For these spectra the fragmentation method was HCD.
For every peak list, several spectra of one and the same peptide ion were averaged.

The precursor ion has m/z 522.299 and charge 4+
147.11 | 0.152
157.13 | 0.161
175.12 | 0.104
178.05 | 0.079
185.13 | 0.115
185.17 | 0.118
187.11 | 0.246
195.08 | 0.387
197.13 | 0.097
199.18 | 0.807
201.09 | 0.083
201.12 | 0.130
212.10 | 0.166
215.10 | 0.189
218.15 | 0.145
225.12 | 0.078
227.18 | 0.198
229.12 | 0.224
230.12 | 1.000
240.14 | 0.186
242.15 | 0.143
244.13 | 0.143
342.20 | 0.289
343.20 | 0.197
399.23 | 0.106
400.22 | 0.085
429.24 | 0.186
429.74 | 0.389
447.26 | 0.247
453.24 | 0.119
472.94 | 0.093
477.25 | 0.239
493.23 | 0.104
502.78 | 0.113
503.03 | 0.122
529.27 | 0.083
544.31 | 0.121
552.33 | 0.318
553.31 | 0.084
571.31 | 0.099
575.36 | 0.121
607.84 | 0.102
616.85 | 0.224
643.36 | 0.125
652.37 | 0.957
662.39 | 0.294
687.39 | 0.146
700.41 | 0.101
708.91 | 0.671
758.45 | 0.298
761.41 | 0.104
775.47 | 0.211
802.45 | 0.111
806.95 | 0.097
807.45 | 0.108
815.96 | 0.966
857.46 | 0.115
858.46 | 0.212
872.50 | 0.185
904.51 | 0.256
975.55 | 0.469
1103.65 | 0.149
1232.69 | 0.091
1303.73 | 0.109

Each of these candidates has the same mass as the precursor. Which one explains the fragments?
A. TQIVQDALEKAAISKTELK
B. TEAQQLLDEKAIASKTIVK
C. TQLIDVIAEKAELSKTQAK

TQLIDVIAEKAELSKTQAK, option C.

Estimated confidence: 99%
Assigned peaks:
  230.12 b2
  815.96 y15++
  652.37 y12++
  199.18 int LI-CO
  708.91 y13++
  975.55 y9
  552.33 y10++
  758.45 y14++
  662.39 y6
  342.20 int LID
  904.51 y8
  447.26 y4
  187.11 int DV-CO
  229.12 int ID
  616.85 y11++
  775.47 y7
  227.18 int LI
  343.20 b3
  215.10 int DV
  872.50 y16++
  212.10 b2-H2O
  157.13 int IA-CO
  147.11 y1
  1103.65 y10
  218.15 y2
  242.15 int QL
  201.12 y2-NH3
  643.36 y12-H2O++
  544.31 y15+++
  575.36 y5
  185.13 int IA
  1303.73 y12
  807.45 y15-NH3++
  399.23 int DVIA
  607.84 y11-H2O++
  571.31 b5
  806.95 y15-H2O++
  472.94 y13+++
  1232.69 y11
  400.22 int AEKA
  201.09 int AE